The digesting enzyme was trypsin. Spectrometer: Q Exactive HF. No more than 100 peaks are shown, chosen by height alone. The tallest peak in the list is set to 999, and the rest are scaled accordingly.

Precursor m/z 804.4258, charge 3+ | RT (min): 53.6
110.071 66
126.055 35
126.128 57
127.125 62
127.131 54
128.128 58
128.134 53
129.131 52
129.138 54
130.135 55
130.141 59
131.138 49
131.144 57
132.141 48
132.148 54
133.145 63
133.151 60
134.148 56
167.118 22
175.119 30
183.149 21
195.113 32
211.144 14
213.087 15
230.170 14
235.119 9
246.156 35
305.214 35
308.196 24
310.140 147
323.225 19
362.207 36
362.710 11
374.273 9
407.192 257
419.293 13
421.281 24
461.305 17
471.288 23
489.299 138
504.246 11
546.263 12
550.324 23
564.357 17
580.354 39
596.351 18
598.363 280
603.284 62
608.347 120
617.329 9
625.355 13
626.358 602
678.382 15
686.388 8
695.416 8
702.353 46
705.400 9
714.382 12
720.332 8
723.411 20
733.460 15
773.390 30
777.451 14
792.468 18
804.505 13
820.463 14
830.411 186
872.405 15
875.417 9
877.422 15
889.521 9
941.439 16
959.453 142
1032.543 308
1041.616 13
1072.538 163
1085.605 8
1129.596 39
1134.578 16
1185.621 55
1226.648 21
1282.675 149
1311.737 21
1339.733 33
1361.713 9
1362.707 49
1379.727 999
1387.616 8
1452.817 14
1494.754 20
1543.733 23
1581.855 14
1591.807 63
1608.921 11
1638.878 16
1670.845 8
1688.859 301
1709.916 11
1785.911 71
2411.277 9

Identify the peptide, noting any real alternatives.
* (tmtpro)-PSHPPPDPPILEGAVGGNEAR - near certain, 99%

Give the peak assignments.
Imm-H at 110.071, tag reporter at 126.128, tag reporter at 127.125, tag reporter at 127.131, tag reporter at 128.128, tag reporter at 128.134, tag reporter at 129.131, tag reporter at 129.138, tag reporter at 130.135, tag reporter at 130.141, tag reporter at 131.138, tag reporter at 131.144, tag reporter at 132.141, tag reporter at 132.148, tag reporter at 133.145, tag reporter at 133.151, tag reporter at 134.148, int PP-28 at 167.118, y1 at 175.119, int PI-28 at 183.149, int PP at 195.113, int PI at 211.144, int PD at 213.087, int HP at 235.119, y2 at 246.156, tag ion at 305.214, int PPI at 308.196, int PPD at 310.140, b4^2 at 362.207, b4^2+i at 362.710, a1 at 374.273, y9-17^2 at 407.192, int PPIL at 421.281, a2 at 461.305, b2-18 at 471.288, b2 at 489.299, int PPPDP at 504.246, y5 at 546.263, int PPILE at 550.324, a3 at 598.363, y6 at 603.284, b3-18 at 608.347, int PPDPPI at 617.329, b3 at 626.358, a4 at 695.416, y7 at 702.353, b4-18 at 705.400, b4 at 723.411, y8 at 773.390, a5 at 792.468, b5 at 820.463, y9 at 830.411, y10-18 at 941.439, y10 at 959.453, b7 at 1032.543, y11 at 1072.538, b8 at 1129.596, y12 at 1185.621, b9 at 1226.648, y13 at 1282.675, a10 at 1311.737, b10 at 1339.733, y14-18 at 1361.713, y14-17 at 1362.707, y14 at 1379.727, b11 at 1452.817, y15 at 1494.754, b12 at 1581.855, y16 at 1591.807, b13 at 1638.878, y17-18 at 1670.845, y17 at 1688.859, b14 at 1709.916, y18 at 1785.911, prec at 2411.277

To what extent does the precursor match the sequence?
The mass error is -0.4 ppm, as the calculated m/z is 804.4261.

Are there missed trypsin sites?
There are none.

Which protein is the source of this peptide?
GTPase activating protein and VPS9 domains 1 (Gapvd1, A0A8I5Y674), residues 877 to 897.